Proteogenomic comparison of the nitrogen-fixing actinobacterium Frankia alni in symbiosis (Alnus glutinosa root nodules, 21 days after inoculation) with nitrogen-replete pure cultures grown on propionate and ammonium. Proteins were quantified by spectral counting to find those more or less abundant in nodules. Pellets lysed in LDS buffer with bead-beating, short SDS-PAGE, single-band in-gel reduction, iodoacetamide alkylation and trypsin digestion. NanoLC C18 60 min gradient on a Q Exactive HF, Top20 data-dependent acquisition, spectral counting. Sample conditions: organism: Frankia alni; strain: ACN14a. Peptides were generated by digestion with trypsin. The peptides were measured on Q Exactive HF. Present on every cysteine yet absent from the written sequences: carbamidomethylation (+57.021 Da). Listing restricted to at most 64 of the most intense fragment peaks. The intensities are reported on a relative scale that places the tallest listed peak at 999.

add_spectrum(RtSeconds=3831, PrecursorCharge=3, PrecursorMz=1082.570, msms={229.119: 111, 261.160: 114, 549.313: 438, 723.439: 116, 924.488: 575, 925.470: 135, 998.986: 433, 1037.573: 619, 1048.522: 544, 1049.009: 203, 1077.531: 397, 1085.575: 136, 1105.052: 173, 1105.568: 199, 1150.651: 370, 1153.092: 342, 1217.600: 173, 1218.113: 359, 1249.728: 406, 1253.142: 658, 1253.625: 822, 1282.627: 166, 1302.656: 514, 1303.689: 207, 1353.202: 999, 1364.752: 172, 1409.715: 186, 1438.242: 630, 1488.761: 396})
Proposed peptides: {"VGLTGLTVAEHFRDAEGQDVLLFIDNIFR": "very high"}
Modified residues: none; Chemical formula: C147H229N39O44; Explained intensity: 75%; Order not shown by the fragments: V1-L3, H11-Q18, F23-D25, N26-R29
Peak labels:
549.313: y4
924.488: y7
1037.573: y8
1150.651: y9
1249.728: y10
1364.752: y11
1153.092: y19 2+
1217.600: y20 2+
1253.142: y21 2+
1302.656: y22 2+
1353.202: y23 2+
1409.715: y24 2+
1438.242: y25 2+
1488.761: y26 2+
998.986: b19 2+
1048.522: b20 2+
1105.052: b21 2+
723.439: b8-H2O
229.119: ID internal
261.160: LF internal